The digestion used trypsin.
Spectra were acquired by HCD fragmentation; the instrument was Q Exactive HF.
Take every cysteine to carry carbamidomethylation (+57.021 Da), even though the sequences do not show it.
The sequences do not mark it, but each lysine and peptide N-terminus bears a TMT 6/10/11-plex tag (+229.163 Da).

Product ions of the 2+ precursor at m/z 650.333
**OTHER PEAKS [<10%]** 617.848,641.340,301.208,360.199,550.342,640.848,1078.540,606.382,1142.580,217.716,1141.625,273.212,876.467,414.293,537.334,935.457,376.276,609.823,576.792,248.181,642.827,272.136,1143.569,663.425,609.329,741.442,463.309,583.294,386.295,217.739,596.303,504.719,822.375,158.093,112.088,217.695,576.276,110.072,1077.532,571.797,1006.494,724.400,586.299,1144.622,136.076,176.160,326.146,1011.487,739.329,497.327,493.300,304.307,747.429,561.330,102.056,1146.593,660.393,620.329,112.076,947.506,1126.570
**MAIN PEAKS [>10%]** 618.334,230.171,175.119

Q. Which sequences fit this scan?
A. ALM[Oxidation]YSEANR (confidence 99%)

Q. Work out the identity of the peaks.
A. 618.33 = prec-CH4SO^2+, 230.17 = cleaved tag, 175.12 = y1, 301.21 = b1, 360.20 = y3, 273.21 = a1, 876.47 = b6-CH4SO, 414.29 = b2, 935.46 = y8-CH4SO, 272.14 = y2-NH3, 386.30 = a2, 822.38 = y7-CH4SO, 158.09 = y1-NH3, 112.09 = immonium R-NH3, 576.28 = y5, 724.40 = b4, 136.08 = immonium Y, 497.33 = b3-CH4SO, 747.43 = b5-CH4SO, 561.33 = b3, 102.06 = immonium E, 660.39 = b4-CH4SO, 947.51 = b7-CH4SO